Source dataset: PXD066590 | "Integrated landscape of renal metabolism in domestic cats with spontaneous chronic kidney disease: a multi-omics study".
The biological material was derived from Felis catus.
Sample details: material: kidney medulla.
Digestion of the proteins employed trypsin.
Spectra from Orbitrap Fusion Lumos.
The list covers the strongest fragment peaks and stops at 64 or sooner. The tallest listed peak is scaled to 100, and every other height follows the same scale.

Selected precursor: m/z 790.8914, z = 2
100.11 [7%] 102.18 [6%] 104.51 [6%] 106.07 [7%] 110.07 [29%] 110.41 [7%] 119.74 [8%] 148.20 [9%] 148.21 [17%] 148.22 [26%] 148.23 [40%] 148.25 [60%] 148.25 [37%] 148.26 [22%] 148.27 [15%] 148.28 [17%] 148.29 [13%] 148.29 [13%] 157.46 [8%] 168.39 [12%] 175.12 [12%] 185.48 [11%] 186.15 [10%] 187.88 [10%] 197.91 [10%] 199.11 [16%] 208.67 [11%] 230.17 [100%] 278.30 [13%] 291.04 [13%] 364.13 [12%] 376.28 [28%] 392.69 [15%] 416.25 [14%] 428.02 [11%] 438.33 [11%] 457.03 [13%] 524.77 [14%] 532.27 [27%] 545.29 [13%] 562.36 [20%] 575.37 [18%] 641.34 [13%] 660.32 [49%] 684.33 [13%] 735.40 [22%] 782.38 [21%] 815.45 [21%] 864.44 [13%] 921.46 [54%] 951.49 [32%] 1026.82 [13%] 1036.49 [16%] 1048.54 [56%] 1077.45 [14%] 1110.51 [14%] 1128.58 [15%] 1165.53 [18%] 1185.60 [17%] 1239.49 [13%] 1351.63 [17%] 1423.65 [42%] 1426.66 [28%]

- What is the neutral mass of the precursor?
  Multiplying (m/z − 1.00728) by 2 gives a neutral mass of 1579.768 Da.

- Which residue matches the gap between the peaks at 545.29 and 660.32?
  Gap: 115.03 | Match: asparagine (N) with deamidation | Residue mass: 115.03

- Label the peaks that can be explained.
  - 376.28: y1 +K[TMT6plex]
- 575.37: y3 +AQ
- 735.40: y4 +C[Carbamidomethyl]
- 864.44: y5 +E
- 921.46: y6 +G
- 1036.49: y7 +N[Deamidated]
- 1165.53: y8 +E
- 416.25: b1 +[TMT6plex]-W
- 545.29: b2 +E
- 660.32: b3 +N[Deamidated]
- 1077.45: b7
- 782.38: parent-NH3²⁺
- 230.17: whole tag

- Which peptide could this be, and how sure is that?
  [TMT6plex]-WEN[Deamidated]GEC[Carbamidomethyl]AQK[TMT6plex] (99%)

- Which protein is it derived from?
  Beta-lactoglobulin (LGB, P02754, Bos taurus), residues 77 to 85.

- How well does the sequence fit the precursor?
  -1.5 ppm, based on a calculated m/z of 790.8926.

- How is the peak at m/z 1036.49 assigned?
  m/z 1036.49 is assigned as y7, that is, the last 7 residues (NGECAQK), charge 1+.

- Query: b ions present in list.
  b1, b2, b3 and b7.